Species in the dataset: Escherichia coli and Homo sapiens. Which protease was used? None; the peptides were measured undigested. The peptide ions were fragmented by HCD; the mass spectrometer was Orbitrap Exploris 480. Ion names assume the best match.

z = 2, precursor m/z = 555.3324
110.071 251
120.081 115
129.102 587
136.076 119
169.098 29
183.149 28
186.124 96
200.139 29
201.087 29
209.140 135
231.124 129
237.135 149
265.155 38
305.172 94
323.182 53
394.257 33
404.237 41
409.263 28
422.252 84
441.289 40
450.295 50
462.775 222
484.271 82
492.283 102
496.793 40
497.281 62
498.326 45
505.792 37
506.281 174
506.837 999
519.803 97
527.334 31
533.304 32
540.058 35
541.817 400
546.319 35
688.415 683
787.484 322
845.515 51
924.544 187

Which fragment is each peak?
110.071 imm. H, 120.081 imm. F, 169.098 b2-NH3, 186.124 b2, 209.140 internal-HV-CO, 237.135 internal-HV, 265.155 y2, 305.172 b3-H2O, 323.182 b3, 394.257 a4, 404.237 b4-H2O, 422.252 b4, 462.775 y8 2+, 496.793 b9 2+, 688.415 y6, 787.484 y7, 845.515 b8, 924.544 y8

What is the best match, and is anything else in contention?
GKHVPRAVFV (prob. 0.99)

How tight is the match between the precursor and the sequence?
That is an error of -0.3 ppm, since the calculated m/z is 555.3326.